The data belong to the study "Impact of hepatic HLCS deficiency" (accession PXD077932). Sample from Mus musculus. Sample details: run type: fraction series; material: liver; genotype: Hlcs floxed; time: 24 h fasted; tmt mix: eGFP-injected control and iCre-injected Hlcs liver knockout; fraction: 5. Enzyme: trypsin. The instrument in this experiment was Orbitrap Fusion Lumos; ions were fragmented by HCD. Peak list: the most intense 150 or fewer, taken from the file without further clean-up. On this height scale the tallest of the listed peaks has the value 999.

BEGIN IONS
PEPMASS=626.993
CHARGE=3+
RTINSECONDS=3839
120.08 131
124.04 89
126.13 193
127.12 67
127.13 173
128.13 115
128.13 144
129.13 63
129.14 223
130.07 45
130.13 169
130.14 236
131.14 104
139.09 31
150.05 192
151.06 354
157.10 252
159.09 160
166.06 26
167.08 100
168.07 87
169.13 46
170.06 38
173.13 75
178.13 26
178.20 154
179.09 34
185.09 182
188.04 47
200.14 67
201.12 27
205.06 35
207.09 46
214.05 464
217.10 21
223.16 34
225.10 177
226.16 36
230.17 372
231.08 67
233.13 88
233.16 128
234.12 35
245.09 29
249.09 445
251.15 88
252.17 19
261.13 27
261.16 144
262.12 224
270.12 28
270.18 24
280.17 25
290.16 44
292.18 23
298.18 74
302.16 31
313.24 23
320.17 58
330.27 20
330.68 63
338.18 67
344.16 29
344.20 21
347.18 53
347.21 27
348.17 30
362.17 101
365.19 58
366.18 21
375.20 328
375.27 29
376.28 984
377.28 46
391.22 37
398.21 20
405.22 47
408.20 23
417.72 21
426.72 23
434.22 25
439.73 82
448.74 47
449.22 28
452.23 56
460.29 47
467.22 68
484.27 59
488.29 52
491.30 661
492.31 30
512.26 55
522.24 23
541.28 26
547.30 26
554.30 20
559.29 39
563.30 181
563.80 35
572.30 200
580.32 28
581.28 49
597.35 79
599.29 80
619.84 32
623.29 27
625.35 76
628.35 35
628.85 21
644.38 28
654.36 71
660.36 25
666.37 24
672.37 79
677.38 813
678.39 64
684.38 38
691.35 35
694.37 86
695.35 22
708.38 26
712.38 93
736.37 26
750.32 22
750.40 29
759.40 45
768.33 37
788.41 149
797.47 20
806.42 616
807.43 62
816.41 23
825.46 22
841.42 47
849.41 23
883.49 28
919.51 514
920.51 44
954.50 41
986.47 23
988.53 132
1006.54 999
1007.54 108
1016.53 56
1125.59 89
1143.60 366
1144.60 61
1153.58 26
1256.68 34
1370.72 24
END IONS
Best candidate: TM(+15.99)LFNIHSLEWDK(+229.16) (prob. 99%)
Modified residues: oxidation on M2 and a TMT 6/10/11-plex tag on K13 | Explained intensity: 73% | Bonds covered: 11 of 12 | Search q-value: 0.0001 | Measured neutral mass: 1877.957 Da
Marked peaks: 376.28 [y1], 491.30 [y2], 677.38 [y3], 806.42 [y4], 919.51 [y5], 1006.54 [y6], 1143.60 [y7], 572.30 [y7++], 1256.68 [y8], 1370.72 [y9], 759.40 [y10++], 249.09 [b2], 362.17 [b3], 623.29 [b5], 736.37 [b6], 660.36 [y3-NH3], 330.68 [y3-NH3++], 788.41 [y4-H2O], 988.53 [y6-H2O], 1125.59 [y7-H2O], 563.30 [y7-H2O++], 619.84 [y8-H2O++], 750.40 [y10-H2O++], 185.09 [b2-CH4SO], 231.08 [b2-H2O], 298.18 [b3-CH4SO], 344.16 [b3-H2O], 559.29 [b5-CH4SO], 672.37 [b6-CH4SO], 173.13 [int SL-CO], 201.12 [int SL], 207.09 [int HS-H2O], 223.16 [int IH-CO], 225.10 [int HS], 233.13 [int M(+15.99)L-CO], 233.16 [int LF-CO], 234.12 [int FN-CO], 251.15 [int IH], 261.13 [int M(+15.99)L], 261.16 [int LF], 262.12 [int FN], 320.17 [int IHS-H2O], 338.18 [int IHS], 365.19 [int NIH], 375.20 [int LFN], 408.20 [int M(+15.99)LF], 452.23 [int NIHS], 467.22 [int HSLE], 488.29 [int LFNI], 512.26 [int FNIH], 522.24 [int M(+15.99)LFN], 120.08 [Imm-F], 159.09 [Imm-W], 230.17 [intact tag], 126.13 [tag reporter], 127.12 [tag reporter], 127.13 [tag reporter], 128.13 [tag reporter], 128.13 [tag reporter], 129.13 [tag reporter], 129.14 [tag reporter], 130.13 [tag reporter], 130.14 [tag reporter], 131.14 [tag reporter], 377.28 [y1 isotope], 492.31 [y2 isotope], 563.80 [y7-H2O++ isotope], 678.39 [y3 isotope], 807.43 [y4 isotope], 920.51 [y5 isotope], 1007.54 [y6 isotope], 1144.60 [y7 isotope]